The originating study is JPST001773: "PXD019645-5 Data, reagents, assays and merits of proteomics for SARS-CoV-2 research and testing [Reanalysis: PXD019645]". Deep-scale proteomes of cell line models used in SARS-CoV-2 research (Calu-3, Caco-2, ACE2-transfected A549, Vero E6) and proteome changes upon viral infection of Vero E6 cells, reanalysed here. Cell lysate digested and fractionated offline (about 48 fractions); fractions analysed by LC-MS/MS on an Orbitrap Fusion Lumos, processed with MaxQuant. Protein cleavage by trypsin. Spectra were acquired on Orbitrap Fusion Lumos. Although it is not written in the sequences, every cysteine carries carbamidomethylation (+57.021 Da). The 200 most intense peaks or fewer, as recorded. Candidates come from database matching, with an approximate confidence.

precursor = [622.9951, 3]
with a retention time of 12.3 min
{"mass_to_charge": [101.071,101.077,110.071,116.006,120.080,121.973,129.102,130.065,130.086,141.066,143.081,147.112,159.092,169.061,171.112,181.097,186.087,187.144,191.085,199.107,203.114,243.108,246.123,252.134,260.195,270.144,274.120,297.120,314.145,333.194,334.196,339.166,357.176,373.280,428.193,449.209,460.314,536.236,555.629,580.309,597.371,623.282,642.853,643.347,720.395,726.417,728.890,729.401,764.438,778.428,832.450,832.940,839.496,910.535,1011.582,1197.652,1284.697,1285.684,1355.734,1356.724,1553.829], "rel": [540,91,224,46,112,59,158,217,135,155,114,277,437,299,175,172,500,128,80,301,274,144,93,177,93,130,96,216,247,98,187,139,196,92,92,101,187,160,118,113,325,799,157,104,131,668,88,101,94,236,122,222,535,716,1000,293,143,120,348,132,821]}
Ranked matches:
  ANQPTASWTAIEHSLLK | confident
Mods: none
Chemical formula: C83H131N23O26
Error: -0.0 ppm
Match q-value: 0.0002
Measured neutral mass: 1865.963 Da
Residues whose order the peaks leave open: A1-N2
Explained peaks: 147.112 [y1] | 260.195 [y2] | 373.280 [y3] | 187.144 [y3^2] | 460.314 [y4] | 597.371 [y5] | 726.417 [y6] | 839.496 [y7] | 910.535 [y8] | 1011.582 [y9] | 1197.652 [y10] | 1284.697 [y11] | 642.853 [y11^2] | 1355.734 [y12] | 728.890 [y13^2] | 1553.829 [y14] | 186.087 [b2] | 314.145 [b3] | 129.102 [y1-18] | 130.086 [y1-17] | 832.450 [y15-18^2] | 832.940 [y15-17^2] | 169.061 [b2-17] | 297.120 [b3-17] | 171.112 [int PT-28] | 181.097 [int PT-18] | 199.107 [int PT] | 243.108 [int NQ] | 246.123 [int SW-28] | 252.134 [int PTA-18] | 270.144 [int PTA] | 274.120 [int SW] | 357.176 [int PTAS] | 101.071 [immonium Q] | 110.071 [immonium H] | 159.092 [immonium W]